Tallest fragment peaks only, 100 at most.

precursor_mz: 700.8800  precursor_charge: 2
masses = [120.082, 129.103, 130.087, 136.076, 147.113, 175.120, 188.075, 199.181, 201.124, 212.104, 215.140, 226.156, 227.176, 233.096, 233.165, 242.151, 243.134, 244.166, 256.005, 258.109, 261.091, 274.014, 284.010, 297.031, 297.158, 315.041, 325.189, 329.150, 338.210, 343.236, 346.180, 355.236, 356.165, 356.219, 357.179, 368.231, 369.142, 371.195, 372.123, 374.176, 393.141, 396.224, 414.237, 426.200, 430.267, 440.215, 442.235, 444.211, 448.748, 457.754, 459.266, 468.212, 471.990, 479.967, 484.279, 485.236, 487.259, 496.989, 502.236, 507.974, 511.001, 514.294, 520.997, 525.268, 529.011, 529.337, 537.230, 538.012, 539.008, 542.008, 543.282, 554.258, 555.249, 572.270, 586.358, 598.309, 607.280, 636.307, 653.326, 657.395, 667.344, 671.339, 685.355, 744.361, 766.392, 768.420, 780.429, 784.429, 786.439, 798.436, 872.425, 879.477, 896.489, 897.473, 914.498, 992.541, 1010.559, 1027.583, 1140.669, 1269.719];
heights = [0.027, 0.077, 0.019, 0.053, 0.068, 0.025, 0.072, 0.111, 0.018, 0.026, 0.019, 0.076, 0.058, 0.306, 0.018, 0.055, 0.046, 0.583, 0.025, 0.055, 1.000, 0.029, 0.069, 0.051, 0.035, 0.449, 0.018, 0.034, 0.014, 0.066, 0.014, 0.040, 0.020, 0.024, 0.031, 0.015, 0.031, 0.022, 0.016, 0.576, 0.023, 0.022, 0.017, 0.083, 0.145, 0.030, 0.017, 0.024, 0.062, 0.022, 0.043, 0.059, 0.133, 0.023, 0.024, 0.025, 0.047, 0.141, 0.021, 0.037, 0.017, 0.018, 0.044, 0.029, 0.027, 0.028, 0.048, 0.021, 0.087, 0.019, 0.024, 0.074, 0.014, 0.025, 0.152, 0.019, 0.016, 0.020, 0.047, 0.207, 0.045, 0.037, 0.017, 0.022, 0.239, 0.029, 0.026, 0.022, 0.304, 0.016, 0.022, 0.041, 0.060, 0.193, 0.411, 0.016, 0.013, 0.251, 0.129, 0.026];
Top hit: MELLQEAGVSVPK
Posterior probability: 99%
Calculated mass: 1399.7381 Da
Error: +5.2 ppm
Intensity explained: 67%
Protein's organism: Homo sapiens
Observed mass: 1399.745 Da
Fragment matches:
* 129.10 = y1-H2O
* 130.09 = y1-NH3
* 147.11 = y1
* 199.18 = LL-CO internal
* 215.14 = EL-CO internal
* 226.16 = y2-H2O
* 227.18 = LL internal
* 233.10 = a2
* 242.15 = LQ internal
* 243.13 = EL internal
* 244.17 = y2
* 258.11 = QE internal
* 261.09 = b2
* 329.15 = QEA internal
* 338.21 = ELL-H2O internal
* 343.24 = y3
* 346.18 = a3
* 355.24 = LLQ internal
* 356.17 = b3-H2O
* 356.22 = ELL internal
* 357.18 = EAGV internal
* 371.20 = LQE internal
* 374.18 = b3
* 430.27 = y4
* 448.75 = y9-H2O++
* 457.75 = y9++
* 459.27 = a4
* 484.28 = ELLQ internal
* 487.26 = b4
* 514.29 = y10++
* 529.34 = y5
* 586.36 = y6
* 657.40 = y7
* 744.36 = b6
* 786.44 = y8
* 872.43 = b8
* 896.49 = y9-H2O
* 897.47 = y9-NH3
* 914.50 = y9
* 1010.56 = y10-NH3
* 1027.58 = y10
* 1140.67 = y11
* 1269.72 = y12

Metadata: The sample was prepared from Homo sapiens. MS/MS fragmentation: HCD.